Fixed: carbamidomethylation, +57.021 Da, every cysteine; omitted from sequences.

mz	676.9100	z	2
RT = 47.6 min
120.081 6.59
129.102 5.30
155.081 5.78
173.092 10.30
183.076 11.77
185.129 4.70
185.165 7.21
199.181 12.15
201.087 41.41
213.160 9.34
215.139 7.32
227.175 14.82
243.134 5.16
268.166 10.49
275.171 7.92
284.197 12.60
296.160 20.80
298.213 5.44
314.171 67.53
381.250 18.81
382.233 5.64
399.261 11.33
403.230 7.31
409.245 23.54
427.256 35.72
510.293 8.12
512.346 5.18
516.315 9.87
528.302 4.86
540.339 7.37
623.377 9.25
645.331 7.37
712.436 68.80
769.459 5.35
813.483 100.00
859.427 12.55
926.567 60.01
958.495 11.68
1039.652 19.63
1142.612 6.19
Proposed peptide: EALLITPVLQAGK, confident, 99%
PTMs: none
Elemental formula: C62H109N15O18
Monoisotopic mass: 1351.8075 Da
Taxon: Homo sapiens
Stretches of unproven order: E1-A2, P7-V8, A11-K13
Fragment annotation: {"275.171": "y3", "403.230": "y4", "516.315": "y5", "712.436": "y7", "813.483": "y8", "926.567": "y9", "1039.652": "y10", "201.087": "b2", "314.171": "b3", "427.256": "b4", "540.339": "b5", "129.102": "y1-H2O", "183.076": "b2-H2O", "296.160": "b3-H2O", "409.245": "b4-H2O", "623.377": "b6-H2O", "173.092": "a2", "399.261": "a4", "512.346": "a5", "185.129": "internal AL", "185.165": "internal VL-CO", "199.181": "internal LL-CO", "213.160": "internal VL", "215.139": "internal IT", "227.175": "internal LL", "298.213": "internal ALL"}

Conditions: Sample: Homo sapiens. Precursor fragmentation: HCD.